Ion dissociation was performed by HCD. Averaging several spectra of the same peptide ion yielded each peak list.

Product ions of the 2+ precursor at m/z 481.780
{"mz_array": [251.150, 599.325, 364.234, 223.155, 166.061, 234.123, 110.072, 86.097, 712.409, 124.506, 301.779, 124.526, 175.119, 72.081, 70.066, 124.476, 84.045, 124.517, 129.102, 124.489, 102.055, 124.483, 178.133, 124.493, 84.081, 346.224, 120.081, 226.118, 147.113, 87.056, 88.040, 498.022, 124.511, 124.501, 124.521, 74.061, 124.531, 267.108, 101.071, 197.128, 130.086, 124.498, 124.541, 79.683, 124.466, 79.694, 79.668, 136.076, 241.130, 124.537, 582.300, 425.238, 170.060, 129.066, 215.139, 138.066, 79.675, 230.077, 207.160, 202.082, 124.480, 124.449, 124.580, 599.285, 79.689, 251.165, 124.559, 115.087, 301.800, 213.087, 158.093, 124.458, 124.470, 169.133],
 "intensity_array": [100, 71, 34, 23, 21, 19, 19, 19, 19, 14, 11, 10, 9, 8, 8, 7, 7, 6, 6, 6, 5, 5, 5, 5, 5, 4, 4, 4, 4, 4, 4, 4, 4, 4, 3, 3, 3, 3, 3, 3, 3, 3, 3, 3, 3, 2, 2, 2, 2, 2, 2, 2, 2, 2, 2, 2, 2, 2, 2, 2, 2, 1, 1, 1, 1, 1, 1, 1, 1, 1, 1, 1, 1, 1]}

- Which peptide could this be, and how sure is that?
  LHLPQAQR (confidence 0.98)

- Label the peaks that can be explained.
  P immonium 70.07, Q-NH3 immonium 84.05, L/I immonium 86.10, Q immonium 101.07, H immonium 110.07, y_1-NH3 158.09, y_1 175.12, a_2 223.16, int. PQ 226.12, b_2 251.15, b_3-H2O 346.22, b_3 364.23, y_7++ 425.24, y_5-NH3 582.30, y_5 599.33, y_6 712.41

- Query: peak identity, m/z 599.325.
  Peak at m/z 599.325, assigned y_5: the last 5 residues (PQAQR), charge 1+.

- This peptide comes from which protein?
  Cell division protein ZapD (zapD, P36680), residues 143 to 150.